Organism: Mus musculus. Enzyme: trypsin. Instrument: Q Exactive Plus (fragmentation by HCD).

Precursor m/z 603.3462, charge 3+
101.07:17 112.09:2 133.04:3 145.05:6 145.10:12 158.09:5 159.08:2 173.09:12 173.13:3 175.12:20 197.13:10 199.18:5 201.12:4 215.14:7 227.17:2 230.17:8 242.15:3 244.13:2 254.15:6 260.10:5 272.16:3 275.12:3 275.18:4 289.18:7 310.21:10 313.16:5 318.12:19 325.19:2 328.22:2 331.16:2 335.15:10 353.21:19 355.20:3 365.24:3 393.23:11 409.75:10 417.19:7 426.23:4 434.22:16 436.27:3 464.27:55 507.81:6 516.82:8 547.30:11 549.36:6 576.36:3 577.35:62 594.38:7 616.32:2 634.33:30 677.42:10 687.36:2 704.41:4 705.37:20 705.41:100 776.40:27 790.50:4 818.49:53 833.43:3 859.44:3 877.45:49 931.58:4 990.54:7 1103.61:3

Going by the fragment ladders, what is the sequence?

The precursor at m/z 603.3462 with charge 3+ has a neutral mass of 1807.017 Da.

Series: y; read from: C-terminus; start: water plus a proton (19.018):
y1 175.12: +156.10 = R
y2 335.15: +160.03 = C(+57.02)
y3 434.22: +99.07 = V
y4 547.30: +113.08 = L/I
y5 634.33: +87.03 = S
y6 705.37: +71.04 = A
y7 776.40: +71.03 = A
y8 877.45: +101.05 = T
y9 990.54: +113.09 = L/I
y10 1103.61: +113.07 = L/I
Mass difference, last y ion to MH+: 704.41 = a gap, not read here

b ladder, starting at 1.007 for a proton, read from the N-terminus:
b1 393.23: +392.22 = Y with the terminal +229.16
b2 464.27: +71.04 = A
b3 577.35: +113.08 = L/I
b4 705.41: +128.06 = Q
b5 818.49: +113.08 = L/I
b6 931.58: +113.09 = L/I

The spectrum is assigned to (tmt)-YAIQLITAASLVC(cam)R, calculated mass 1807.023 Da. The ladders do not distinguish L from I.

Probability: 99%
Marked peaks: imm. Q at 101.07 | imm. R-NH3 at 112.09 | imm. C(cam) at 133.04 | internal TA-CO at 145.10 | y1-NH3 at 158.09 | internal AS at 159.08 | internal TA at 173.09 | internal SL-CO at 173.13 | y1 at 175.12 | internal IT-H2O at 197.13 | internal LI-CO at 199.18 | internal SL at 201.12 | internal IT at 215.14 | internal LI at 227.17 | tag ion at 230.17 | internal IQ at 242.15 | internal TAA at 244.13 | internal ASL-H2O at 254.15 | internal VC(cam) at 260.10 | internal ASL at 272.16 | internal LIT-H2O at 310.21 | y2-NH3 at 318.12 | internal LIT at 328.22 | internal TAAS at 331.16 | y2 at 335.15 | a1 at 365.24 | b1 at 393.23 | y3-NH3 at 417.19 | y3 at 434.22 | a2 at 436.27 | b2 at 464.27 | y4 at 547.30 | a3 at 549.36 | b3 at 577.35 | y5-H2O at 616.32 | y5 at 634.33 | a4 at 677.42 | y6-H2O at 687.36 | y6 at 705.37 | b4 at 705.41 | y7 at 776.40 | a5 at 790.50 | b5 at 818.49 | y8-H2O at 859.44 | y8 at 877.45 | b6 at 931.58 | y9 at 990.54 | y10 at 1103.61